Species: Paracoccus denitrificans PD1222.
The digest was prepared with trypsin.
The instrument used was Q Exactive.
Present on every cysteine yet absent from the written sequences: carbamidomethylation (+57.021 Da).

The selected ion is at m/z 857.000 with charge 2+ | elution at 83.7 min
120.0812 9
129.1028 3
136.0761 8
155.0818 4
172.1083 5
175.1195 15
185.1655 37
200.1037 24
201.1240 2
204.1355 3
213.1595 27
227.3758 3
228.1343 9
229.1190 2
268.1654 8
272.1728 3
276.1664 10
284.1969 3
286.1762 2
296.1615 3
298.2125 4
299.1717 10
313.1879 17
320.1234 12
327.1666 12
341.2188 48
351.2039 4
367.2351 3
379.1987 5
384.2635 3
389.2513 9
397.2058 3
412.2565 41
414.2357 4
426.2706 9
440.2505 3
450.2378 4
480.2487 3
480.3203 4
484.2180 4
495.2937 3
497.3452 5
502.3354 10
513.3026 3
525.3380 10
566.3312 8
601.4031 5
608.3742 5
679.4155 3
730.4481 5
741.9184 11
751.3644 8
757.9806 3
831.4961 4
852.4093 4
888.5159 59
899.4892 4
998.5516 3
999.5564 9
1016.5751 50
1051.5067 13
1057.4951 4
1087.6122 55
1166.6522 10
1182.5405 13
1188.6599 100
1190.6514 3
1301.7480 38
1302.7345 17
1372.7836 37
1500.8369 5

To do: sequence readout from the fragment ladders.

With a charge of 2+, the precursor at m/z 857.000 amounts to 1711.985 Da as a neutral molecule.

Here is the y series, read from the C-terminus and starting from water plus a proton (19.018):
y1 175.1195: +156.1017 = R
y2 276.1664: +101.0469 = T
y3 389.2513: +113.0849 = L/I
y4 502.3354: +113.0841 = L/I
y5 601.4031: +99.0677 = V
y6 730.4481: +129.0450 = E
y7 831.4961: +101.0480 = T
y8 888.5159: +57.0198 = G
y9 1016.5751: +128.0592 = Q
y10 1087.6122: +71.0371 = A
y11 1188.6599: +101.0477 = T
y12 1301.7480: +113.0881 = L/I
y13 1372.7836: +71.0356 = A
y14 1500.8369: +128.0533 = Q
From the last y ion to the intact peptide (MH+): 212.16 = a mass that would fit L/I + V

The b ions, taken from the N-terminus, build up from a proton (1.007):
b2 213.1595: +212.1522 = a mass that would fit L/I + V
b3 341.2188: +128.0593 = Q
b4 412.2565: +71.0377 = A
b5 525.3380: +113.0815 = L/I

Sequence with mass gaps: [212.1522 Da]QALTAQGTEVLLTR. L stands for leucine or isoleucine, which have the same mass.

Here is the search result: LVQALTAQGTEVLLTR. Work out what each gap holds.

Gap 212.1522 -> LV (212.152)
The peptide's calculated mass is 1711.983 Da.

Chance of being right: 99%
Annotated peaks: 172.1083: int. QA-CO | 175.1195: y1 | 185.1655: a2 | 200.1037: int. QA | 201.1240: int. EV-CO | 213.1595: b2 | 228.1343: int. VQ | 229.1190: int. EV | 268.1654: int. ALT-H2O | 276.1664: y2 | 286.1762: int. ALT | 299.1717: int. VQA | 313.1879: int. QAL | 341.2188: b3 | 384.2635: a4 | 389.2513: y3 | 412.2565: b4 | 414.2357: int. QALT | 497.3452: a5 | 502.3354: y4 | 525.3380: b5 | 601.4031: y5 | 608.3742: b6-H2O | 679.4155: b7-H2O | 730.4481: y6 | 741.9184: y14-H2O^2 | 831.4961: y7 | 888.5159: y8 | 999.5564: y9-NH3 | 1016.5751: y9 | 1087.6122: y10 | 1188.6599: y11 | 1301.7480: y12 | 1372.7836: y13 | 1500.8369: y14
Probably mixed in: VIDGFMAQTGDVEFGK [z=2] - 204.1355: y2 | 351.2039: y3 | 480.2487: y4 | 751.3644: y7 | 852.4093: y8 | 1051.5067: y10 | 1182.5405: y11